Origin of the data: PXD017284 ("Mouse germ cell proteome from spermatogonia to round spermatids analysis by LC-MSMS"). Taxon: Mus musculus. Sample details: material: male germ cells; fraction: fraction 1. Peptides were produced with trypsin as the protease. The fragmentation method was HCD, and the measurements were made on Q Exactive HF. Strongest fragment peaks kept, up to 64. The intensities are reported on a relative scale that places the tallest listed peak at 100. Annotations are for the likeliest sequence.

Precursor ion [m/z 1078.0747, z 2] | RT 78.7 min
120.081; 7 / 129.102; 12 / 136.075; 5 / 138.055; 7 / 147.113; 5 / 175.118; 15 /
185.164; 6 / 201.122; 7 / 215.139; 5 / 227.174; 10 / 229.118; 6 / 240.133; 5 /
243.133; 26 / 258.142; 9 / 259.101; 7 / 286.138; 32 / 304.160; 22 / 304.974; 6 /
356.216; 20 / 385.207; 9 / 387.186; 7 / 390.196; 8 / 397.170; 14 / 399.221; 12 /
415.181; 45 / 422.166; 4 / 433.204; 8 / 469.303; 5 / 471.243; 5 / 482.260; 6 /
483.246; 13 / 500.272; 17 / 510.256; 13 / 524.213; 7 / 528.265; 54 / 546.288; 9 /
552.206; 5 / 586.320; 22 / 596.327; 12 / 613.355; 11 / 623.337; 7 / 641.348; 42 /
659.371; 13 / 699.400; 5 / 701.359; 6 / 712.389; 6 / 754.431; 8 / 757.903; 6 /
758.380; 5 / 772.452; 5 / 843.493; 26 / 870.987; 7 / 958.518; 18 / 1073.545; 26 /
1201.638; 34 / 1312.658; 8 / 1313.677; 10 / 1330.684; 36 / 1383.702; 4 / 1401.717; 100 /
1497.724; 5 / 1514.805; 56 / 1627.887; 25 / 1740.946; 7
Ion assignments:
175.118	y1+ +R
304.160	y2+ +E
433.204	y3+ +E
546.288	y4+ +L
659.371	y5+ +L
772.452	y6+ +I
843.493	y7+ +A
958.518	y8+ +D
1073.545	y9+ +D
1201.638	y10+ +K
1330.684	y11+ +E
1401.717	y12+ +A
701.359	y12++
1514.805	y13+ +I
757.903	y13++
1627.887	y14+ +L
870.987	y15++ +L
286.138	b3+ +GDL
415.181	b4+ +E
528.265	b5+ +L
641.348	b6+ +L
754.431	b7+ +I
1312.658	b12+
1383.702	b13+ +A
397.170	b4-H2O+
510.256	b5-H2O+
623.337	b6-H2O+
258.142	a3+
387.186	a4+
500.272	a5+
613.355	a6+
201.122	internal DL-CO
215.139	internal LE-CO
227.174	internal LL
229.118	internal DL
243.133	internal LE
356.216	internal LEL
469.303	internal LELL
471.243	internal DLEL
Putative peptide: GDLELLIAEKDDAILLEER, 99%
Formula: C94H159N23O34; Monoisotopic mass: 2154.1420 Da; Mass error: -3.3 ppm; Neutral mass: 2154.135 Da